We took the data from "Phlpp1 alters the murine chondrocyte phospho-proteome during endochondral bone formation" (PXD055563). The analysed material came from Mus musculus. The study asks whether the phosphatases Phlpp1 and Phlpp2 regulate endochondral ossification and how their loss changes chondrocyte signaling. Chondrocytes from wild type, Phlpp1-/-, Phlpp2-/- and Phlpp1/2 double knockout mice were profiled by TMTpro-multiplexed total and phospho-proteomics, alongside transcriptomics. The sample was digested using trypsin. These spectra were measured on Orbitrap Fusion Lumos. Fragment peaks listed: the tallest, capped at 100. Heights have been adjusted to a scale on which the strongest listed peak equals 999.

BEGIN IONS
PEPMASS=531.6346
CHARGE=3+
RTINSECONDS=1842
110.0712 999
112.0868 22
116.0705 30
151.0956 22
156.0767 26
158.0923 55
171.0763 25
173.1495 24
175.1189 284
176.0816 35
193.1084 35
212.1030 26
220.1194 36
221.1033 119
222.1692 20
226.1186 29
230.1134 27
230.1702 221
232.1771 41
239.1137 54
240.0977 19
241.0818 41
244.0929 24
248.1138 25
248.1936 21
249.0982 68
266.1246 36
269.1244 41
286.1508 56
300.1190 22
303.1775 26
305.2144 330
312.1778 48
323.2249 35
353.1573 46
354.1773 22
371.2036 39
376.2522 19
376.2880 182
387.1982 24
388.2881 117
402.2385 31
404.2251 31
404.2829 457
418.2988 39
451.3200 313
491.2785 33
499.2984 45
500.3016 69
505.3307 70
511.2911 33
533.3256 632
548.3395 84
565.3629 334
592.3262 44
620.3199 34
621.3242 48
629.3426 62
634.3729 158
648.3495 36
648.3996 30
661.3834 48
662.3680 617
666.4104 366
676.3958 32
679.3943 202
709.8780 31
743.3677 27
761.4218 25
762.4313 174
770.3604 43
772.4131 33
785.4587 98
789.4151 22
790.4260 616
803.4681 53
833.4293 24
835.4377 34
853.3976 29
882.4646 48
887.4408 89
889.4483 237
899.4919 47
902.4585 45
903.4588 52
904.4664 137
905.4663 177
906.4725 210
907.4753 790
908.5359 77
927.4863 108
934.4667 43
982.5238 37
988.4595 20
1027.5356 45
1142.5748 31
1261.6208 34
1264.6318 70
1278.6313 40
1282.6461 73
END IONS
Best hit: [TMTpro]-VEEQHTNK[TMTpro] (confidence 0.99)
Mods: a TMTpro tag on the N-terminus and a TMTpro tag on K8; Chemical formula: C56[13C]14H115N15[15N]4O22; Theoretical neutral mass: 1591.8815 Da; Mass error: +0.3 ppm; Cleavages seen: 7 of 7; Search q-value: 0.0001; Protein: Acyl-coenzyme A thioesterase 13 (Acot13, Q9CQR4); Neutral mass: 1591.882 Da
Ions assigned:
110.0712 Imm-H
221.1033 internal HT-18
239.1137 internal HT
266.1246 internal QH
305.2144 tag ion
353.1573 internal HTN
376.2880 a1
402.2385 y4^2
404.2829 b1
451.3200 y1
505.3307 a2
533.3256 b2
548.3395 y2-17
565.3629 y2
634.3729 a3
648.3996 y3-18
662.3680 b3
666.4104 y3
762.4313 a4
772.4131 b4-18
785.4587 y4-18
790.4260 b4
803.4681 y4
899.4919 a5
927.4863 b5
1142.5748 b7